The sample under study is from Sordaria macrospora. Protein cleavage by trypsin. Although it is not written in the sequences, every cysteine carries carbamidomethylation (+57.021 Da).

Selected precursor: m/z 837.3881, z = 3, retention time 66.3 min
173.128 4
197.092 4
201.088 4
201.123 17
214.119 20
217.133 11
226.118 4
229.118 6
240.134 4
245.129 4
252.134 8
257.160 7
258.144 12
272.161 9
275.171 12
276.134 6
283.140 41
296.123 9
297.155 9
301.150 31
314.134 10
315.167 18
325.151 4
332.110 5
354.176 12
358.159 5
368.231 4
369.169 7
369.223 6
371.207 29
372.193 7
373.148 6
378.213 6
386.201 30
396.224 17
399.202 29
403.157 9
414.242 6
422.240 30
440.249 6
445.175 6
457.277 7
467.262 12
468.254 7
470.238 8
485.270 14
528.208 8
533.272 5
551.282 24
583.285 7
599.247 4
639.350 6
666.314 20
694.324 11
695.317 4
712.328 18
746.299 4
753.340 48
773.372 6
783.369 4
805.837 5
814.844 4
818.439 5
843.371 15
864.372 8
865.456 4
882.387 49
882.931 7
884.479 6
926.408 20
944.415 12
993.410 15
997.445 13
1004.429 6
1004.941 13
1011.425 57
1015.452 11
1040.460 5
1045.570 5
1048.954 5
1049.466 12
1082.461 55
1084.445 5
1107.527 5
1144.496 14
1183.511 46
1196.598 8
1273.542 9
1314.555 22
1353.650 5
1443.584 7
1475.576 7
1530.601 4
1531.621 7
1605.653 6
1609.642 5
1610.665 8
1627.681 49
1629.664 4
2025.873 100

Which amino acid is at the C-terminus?
Lysine [K].

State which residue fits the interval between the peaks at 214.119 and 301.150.
The residue matching the gap of 87.031 is serine (S), residue mass 87.032.

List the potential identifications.
VNSIAPGPFPSEMTAEESDEFQK
Match confidence: 0.99

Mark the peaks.
internal-SI-CO (173.128), b2-NH3 (197.092), internal-AE (201.088), internal-SI (201.123), b2 (214.119), internal-PF-CO (217.133), internal-APG (226.118), internal-PF (245.129), internal-PGP (252.134), y2-H2O (257.160), y2-NH3 (258.144), internal-SIA (272.161), y2 (275.171), internal-FQ (276.134), b3-H2O (283.140), internal-PSE-H2O (296.123), internal-NSI-H2O (297.155), b3 (301.150), internal-PSE (314.134), internal-NSI (315.167), internal-ESD (332.110), internal-NSIA (386.201), b4-H2O (396.224), internal-PGPF (399.202), y3 (422.240), internal-PSEM (445.175), a5 (457.277), b5-H2O (467.262), b5 (485.270), y4-H2O (533.272), y4 (551.282), internal-PGPFPS (583.285), b7 (639.350), y5 (666.314), y6 (753.340), y14-NH3++ (805.837), y7-H2O (864.372), b9-H2O (865.456), y7 (882.387), y8-H2O (993.410), y18-H2O++ (1004.429), y8 (1011.425), y19++ (1048.954), y9 (1082.461), y10 (1183.511), b12 (1196.598), y11 (1314.555), y12 (1443.584), y14-NH3 (1610.665), y14 (1627.681), y18 (2025.873)

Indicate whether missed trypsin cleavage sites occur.
None were missed.

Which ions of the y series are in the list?
y2, y3, y4, y5, y6, y7, y8, y9, y10, y11, y12, y14, y18 and y19.

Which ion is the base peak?
The ion at m/z 2025.873 is y18, corresponding to the last 18 residues (PGPFPSEMTAEESDEFQK), charge 1+.